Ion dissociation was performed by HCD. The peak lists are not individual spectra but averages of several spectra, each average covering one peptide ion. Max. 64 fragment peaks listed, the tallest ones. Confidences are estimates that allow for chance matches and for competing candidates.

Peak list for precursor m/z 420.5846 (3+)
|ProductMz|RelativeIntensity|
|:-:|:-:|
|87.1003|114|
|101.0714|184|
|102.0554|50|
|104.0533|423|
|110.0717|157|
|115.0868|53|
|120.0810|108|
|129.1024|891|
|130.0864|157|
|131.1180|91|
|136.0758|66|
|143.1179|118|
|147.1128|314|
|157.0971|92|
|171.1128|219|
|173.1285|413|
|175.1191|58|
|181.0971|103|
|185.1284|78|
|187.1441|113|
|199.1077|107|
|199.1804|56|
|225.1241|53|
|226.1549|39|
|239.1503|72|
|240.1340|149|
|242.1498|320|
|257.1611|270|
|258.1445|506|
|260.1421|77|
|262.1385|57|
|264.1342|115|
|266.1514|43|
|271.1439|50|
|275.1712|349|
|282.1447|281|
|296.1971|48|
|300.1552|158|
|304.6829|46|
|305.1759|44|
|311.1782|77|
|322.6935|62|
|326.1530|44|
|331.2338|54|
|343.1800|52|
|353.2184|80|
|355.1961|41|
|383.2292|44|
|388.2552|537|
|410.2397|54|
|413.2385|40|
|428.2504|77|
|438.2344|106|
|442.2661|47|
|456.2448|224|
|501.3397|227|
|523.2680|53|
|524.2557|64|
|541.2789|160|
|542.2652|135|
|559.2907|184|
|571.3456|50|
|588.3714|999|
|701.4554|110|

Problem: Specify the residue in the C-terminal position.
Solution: Lysine, symbol K.

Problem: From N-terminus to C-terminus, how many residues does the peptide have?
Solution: The peptide is 11 residues long.

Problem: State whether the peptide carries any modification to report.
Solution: No, nothing to report.

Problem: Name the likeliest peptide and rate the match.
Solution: MKPTTISLLQK
Certainty: 99%

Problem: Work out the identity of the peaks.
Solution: 101.0714 = immonium Q | 104.0533 = immonium M | 129.1024 = y1-H2O | 130.0864 = y1-NH3 | 147.1128 = y1 | 171.1128 = internal PT-CO | 181.0971 = internal PT-H2O | 199.1077 = internal PT | 226.1549 = internal KP | 242.1498 = internal LQ | 257.1611 = y2-H2O | 258.1445 = y2-NH3 | 260.1421 = b2 | 271.1439 = b5-H2O²⁺ | 275.1712 = y2 | 282.1447 = internal PTT-H2O | 300.1552 = internal PTT | 388.2552 = y3 | 413.2385 = internal PTTI | 428.2504 = internal KPTT | 442.2661 = internal SLLQ | 501.3397 = y4 | 541.2789 = b5-H2O | 542.2652 = b5-NH3 | 559.2907 = b5 | 571.3456 = y5-NH3 | 588.3714 = y5 | 701.4554 = y6

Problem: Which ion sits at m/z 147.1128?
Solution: The m/z 147.1128 peak is y1, meaning the last residue (K), charge 1+.

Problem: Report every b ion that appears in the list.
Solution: b2 and b5.

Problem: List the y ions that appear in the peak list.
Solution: y1, y2, y3, y4, y5 and y6.